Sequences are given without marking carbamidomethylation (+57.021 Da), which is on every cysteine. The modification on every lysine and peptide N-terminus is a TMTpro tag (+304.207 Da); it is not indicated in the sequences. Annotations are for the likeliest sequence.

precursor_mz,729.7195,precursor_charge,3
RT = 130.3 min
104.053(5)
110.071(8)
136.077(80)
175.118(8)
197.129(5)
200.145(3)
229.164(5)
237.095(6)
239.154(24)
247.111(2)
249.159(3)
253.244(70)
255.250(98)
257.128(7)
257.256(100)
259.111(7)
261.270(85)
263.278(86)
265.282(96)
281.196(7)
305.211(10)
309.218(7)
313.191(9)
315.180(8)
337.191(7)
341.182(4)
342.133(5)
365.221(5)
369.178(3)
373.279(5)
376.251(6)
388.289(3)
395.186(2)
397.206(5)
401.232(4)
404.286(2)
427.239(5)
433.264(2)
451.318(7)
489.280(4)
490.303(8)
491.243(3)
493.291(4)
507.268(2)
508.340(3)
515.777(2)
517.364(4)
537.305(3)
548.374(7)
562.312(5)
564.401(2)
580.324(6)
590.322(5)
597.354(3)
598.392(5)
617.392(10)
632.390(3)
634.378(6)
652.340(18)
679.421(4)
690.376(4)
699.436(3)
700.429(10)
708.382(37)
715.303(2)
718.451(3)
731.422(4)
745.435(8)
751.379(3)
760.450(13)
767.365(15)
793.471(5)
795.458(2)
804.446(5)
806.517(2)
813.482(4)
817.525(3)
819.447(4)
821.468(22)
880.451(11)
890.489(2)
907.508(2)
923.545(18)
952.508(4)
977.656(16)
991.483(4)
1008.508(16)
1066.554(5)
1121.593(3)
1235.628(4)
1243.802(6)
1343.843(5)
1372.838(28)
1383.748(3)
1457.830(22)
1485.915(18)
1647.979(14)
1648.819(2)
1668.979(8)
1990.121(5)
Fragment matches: y1 = 175.118, y4 = 489.280, y5 = 652.340, y6 = 767.365, y7 = 880.451, y8 = 1008.508, y9 = 1121.593, y10 = 1235.628, b2 = 493.291, b3 = 580.324, b4 = 708.382, b5 = 821.468, b6 = 952.508, b7 = 1066.554, y8-NH3 = 991.483, b3-H2O = 562.312, b4-H2O = 690.376, b5-NH3 = 804.446, a5 = 793.471, imm M = 104.053, imm Y = 136.077, intact tag = 305.211
Peptide matches:
#1 STSQLMNLQLDYINSR - 0.99
PTMs: only the fixed ones | Elemental formula: C87[13C]7H156N24[15N]2O31S | Monoisotopic mass: 2186.1326 Da | Mass error: +1.9 ppm | Matched intensity: 22% | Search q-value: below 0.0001
Probable co-eluting peptide: QLKPPAELYPEDINTFK/4 at m/z 729.67, with y1 = 451.318, y3 = 699.436, y4 = 813.482, b6 = 1243.802, b7 = 1372.838, b8 = 1485.915, b12 = 1990.121

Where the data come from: Biological source: Cricetulus griseus. Recorded for this sample: run type: fraction series; strain: CHO-K1 GS; material: cells; extract: tryptic peptides, high pH reversed-phase fraction; fraction: fraction 3. Digest: trypsin. Instrument for these spectra: timsTOF Pro.